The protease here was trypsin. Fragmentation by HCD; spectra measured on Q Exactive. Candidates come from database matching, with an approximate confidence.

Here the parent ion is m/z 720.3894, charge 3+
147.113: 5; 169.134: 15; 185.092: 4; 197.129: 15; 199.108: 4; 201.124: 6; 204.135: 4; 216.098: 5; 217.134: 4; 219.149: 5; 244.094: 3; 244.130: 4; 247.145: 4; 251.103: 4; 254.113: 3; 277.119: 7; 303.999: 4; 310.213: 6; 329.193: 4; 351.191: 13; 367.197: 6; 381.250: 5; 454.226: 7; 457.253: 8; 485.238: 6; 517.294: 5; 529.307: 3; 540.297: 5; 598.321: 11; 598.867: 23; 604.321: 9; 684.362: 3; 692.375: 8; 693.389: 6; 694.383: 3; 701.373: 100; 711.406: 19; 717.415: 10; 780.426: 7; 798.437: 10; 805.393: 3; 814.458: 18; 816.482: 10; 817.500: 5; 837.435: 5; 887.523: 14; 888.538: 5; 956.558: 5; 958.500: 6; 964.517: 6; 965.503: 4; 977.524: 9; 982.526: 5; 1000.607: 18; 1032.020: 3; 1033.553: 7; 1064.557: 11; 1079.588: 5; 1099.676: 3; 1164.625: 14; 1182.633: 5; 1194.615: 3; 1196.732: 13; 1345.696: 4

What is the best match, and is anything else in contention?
{"PTGTQLISPSLSYLPFGAGPR": 0.99}

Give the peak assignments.
701.37 y7; 711.41 b7; 814.46 y8; 1164.63 b12-H2O; 351.19 y7++; 1064.56 y10; 598.32 b6; 798.44 b8; 604.32 y6; 977.52 y9; 457.25 y5; 780.43 b8-H2O; 964.52 b10-H2O; 485.24 b5; 693.39 b7-H2O; 201.12 internal-IS; 1182.63 b12; 982.53 b10; 329.19 y3; 251.10 internal-SY; 965.50 b10-NH3; 199.11 b2; 1345.70 b13; 185.09 internal-SP; 694.38 b7-NH3

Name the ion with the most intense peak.
It is y7 at m/z 701.373: the last 7 residues (PFGAGPR), charge 1+.

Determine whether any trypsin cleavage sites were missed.
None present.

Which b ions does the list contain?
b2, b5, b6, b7, b8, b10, b12 and b13.